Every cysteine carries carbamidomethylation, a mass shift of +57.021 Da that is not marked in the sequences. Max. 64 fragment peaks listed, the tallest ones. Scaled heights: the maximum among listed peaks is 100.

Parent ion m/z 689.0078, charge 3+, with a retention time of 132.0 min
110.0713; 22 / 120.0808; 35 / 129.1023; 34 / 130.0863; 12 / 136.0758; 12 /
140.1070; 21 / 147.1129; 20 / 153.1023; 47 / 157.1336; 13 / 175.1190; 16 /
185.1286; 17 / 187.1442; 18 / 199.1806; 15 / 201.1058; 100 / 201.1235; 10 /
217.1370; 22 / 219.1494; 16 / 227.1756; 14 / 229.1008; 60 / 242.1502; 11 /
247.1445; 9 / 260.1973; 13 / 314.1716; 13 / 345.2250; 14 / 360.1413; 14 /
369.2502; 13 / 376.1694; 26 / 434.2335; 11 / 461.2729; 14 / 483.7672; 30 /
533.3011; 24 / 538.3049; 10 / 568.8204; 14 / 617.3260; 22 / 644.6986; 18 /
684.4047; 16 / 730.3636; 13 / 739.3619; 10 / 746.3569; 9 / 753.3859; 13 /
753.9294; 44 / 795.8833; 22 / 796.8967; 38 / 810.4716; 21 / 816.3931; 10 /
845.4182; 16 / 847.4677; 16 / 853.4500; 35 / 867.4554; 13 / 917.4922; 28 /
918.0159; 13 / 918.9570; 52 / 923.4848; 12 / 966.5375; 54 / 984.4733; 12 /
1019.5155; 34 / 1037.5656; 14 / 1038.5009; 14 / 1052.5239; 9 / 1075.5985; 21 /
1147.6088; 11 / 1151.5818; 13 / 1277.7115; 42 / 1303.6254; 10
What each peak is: 110.07 = imm(H), 120.08 = imm(F), 129.10 = y1-H2O+, 130.09 = y1-NH3+, 136.08 = imm(Y), 147.11 = y1+, 201.11 = a2+, 229.10 = b2+, 260.20 = y2+, 376.17 = b3+, 461.27 = y4+, 730.36 = y12++, 739.36 = y6+, 795.88 = y13++, 845.42 = y14++, 918.96 = y15++, 923.48 = y7+, 984.47 = y16++, 1052.52 = y8+, 1303.63 = y10+
Best hit: PMFVMGVNHEK[Propionyl]YDNSLK (prob. 0.90)
Mods: propionylation on K11
Calculated mass: 2063.9809 Da
Mass error: +10.0 ppm
Intensity explained: 37%
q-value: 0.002
Source protein: Glyceraldehyde-3-phosphate dehydrogenase (GAPDH, P04406)
Species: Homo sapiens
Measured neutral mass: 2064.002 Da
Cleavage: one end was not made by the enzyme

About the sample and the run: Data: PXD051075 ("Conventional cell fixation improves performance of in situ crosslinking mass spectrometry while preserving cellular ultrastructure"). Species listed for the study: Escherichia coli and Homo sapiens. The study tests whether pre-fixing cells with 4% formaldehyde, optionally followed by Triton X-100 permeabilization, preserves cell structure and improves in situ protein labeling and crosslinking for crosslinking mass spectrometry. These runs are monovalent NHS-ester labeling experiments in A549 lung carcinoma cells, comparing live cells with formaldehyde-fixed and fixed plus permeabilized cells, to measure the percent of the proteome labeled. The sample: strain: A549; material: cells; treatment: no fixation; dose: 1 mM labeling reagent; time: 30 min labeling; medium: Ham's F-12K with 10% FBS. Digest: trypsin. Fragmentation by HCD; spectra measured on Orbitrap Eclipse.